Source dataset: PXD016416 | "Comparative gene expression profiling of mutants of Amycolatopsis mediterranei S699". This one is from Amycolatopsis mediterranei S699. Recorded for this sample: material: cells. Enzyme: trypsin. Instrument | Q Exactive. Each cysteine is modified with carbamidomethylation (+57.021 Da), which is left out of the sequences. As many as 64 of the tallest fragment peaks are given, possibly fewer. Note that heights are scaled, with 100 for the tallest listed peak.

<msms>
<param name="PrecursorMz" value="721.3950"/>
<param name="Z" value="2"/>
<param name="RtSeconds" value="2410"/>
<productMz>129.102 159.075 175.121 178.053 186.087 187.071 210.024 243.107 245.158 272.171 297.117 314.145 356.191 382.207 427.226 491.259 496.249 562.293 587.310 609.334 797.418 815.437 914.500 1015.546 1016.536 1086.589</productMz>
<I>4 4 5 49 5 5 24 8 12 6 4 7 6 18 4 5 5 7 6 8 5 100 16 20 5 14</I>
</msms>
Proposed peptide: LGGQATVPGVAGTWK
Conf.: fairly high, 90%
Modified residues: none; Theoretical neutral mass: 1440.7725 Da; Mass error: +2.0 ppm; Bonds covered: 6 of 14; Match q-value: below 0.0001; Protein match: Circadian input-output histidine kinase CikA (RAM_34820, A0A9R0P368); Residues: 538-552; Protein's organism: Amycolatopsis mediterranei; Precursor neutral mass: 1440.775 Da; Order not shown by the fragments: L1-Q4, P8-V10, G12-K15
Peak assignments:
| m/z | ion |
|---|---|
| 491.259 | y4 |
| 562.293 | y5 |
| 815.437 | y8 |
| 914.500 | y9 |
| 1015.546 | y10 |
| 1086.589 | y11 |
| 356.191 | b4 |
| 427.226 | b5 |
| 129.102 | y1-H2O |
| 797.418 | y8-H2O |
| 609.334 | b7-H2O |
| 159.075 | int(GT) |
| 186.087 | int(GQ) |
| 243.107 | int(GGQ) |
| 314.145 | int(GGQA) |
| 382.207 | int(PGVAG) |